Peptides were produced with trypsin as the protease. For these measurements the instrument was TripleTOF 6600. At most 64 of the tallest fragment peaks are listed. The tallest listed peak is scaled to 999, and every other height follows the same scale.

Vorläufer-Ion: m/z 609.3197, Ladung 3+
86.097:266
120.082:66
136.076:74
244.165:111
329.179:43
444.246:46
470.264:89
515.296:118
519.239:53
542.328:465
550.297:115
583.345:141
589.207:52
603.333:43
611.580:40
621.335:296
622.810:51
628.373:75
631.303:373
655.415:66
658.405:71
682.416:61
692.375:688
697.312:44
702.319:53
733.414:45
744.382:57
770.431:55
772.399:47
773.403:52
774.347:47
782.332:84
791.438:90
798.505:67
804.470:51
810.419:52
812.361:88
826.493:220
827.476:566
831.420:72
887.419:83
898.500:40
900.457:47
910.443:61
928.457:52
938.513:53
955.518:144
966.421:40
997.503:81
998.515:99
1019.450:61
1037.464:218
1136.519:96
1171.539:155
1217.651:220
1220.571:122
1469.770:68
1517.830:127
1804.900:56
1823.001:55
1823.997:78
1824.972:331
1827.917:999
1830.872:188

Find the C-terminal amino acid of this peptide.
K = lysine.

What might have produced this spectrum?
AGDILLC[Carbamidomethyl]QGAGDIGGLAPK
Certainty: high

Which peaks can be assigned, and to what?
{"86.097": "imm. L/I", "244.165": "y2", "470.264": "b5", "542.328": "y6", "583.345": "b6", "655.415": "y7", "770.431": "y8", "898.500": "y10", "900.457": "a9", "910.443": "b9-18", "928.457": "b9", "955.518": "y11", "1171.539": "b12", "1469.770": "y15"}

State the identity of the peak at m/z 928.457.
The annotation at m/z 928.457 is b9, which stands for the first 9 residues (AGDILLCQG), charge 1+.

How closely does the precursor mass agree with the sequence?
The calculated m/z is 609.3207, so the error is -1.7 ppm.

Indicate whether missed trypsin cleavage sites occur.
Zero missed sites.